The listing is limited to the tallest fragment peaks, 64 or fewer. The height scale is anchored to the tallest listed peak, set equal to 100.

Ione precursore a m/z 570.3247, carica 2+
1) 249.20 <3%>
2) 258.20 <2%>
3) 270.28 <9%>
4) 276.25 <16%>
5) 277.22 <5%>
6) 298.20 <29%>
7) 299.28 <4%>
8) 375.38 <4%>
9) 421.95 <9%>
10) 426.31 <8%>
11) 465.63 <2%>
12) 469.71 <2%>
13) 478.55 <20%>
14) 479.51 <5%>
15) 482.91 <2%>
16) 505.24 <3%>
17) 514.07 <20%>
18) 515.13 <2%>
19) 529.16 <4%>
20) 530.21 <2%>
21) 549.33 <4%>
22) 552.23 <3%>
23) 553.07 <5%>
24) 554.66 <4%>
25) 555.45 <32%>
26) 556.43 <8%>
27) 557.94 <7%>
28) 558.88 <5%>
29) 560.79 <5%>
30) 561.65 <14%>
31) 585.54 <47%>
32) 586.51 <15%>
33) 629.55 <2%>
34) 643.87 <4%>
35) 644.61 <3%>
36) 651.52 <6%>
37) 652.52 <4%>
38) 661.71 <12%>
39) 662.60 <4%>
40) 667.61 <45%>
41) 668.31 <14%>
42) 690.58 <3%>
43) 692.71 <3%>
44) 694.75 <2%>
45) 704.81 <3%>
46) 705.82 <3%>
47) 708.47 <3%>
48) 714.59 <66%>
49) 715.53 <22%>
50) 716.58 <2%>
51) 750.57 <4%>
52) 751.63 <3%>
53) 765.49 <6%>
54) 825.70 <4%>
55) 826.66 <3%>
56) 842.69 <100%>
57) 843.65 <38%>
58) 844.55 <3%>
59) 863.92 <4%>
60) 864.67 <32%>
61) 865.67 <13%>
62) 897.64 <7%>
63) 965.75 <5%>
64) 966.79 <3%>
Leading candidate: (ac)-AAIQEPLVTR
Match confidence: 99%
Molecular formula: C50H86N14O16; Precursor mass error: +0.2 ppm; Share of listed intensity explained: 71%; Cleavages seen: 8 of 9; Protein match: glucose-6-phosphate 1-epimerase (SELMODRAFT_135984, D8SVX7); Protein positions: 2-11; Neutral mass: 1138.635 Da
Ions assigned: a3 (270.28) | y2 (276.25) | b3 (298.20) | y3 (375.38) | y7++ (421.95) | b4 (426.31) | y8++ (478.55) | y9++ (514.07) | b5 (555.45) | b5 isotope (556.43) | p-H2O++ (561.65) | y5 (585.54) | y5 isotope (586.51) | y6 (714.59) | y6 isotope (715.53) | b7 (765.49) | y7 (842.69) | y7 isotope (843.65) | b8 (864.67) | b8 isotope (865.67) | b9 (965.75) | b9 isotope (966.79)

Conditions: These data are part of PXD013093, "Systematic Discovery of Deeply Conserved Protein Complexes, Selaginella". Sample origin: Selaginella moellendorffii. Sample details: run type: fraction series; material: green tissue; extract: native protein extract, size exclusion chromatography; fraction: SEC fraction 26. Protein cleavage by trypsin. Spectrometer: Orbitrap Fusion Lumos. Low-resolution MS/MS; allow 0.5 m/z on fragment masses.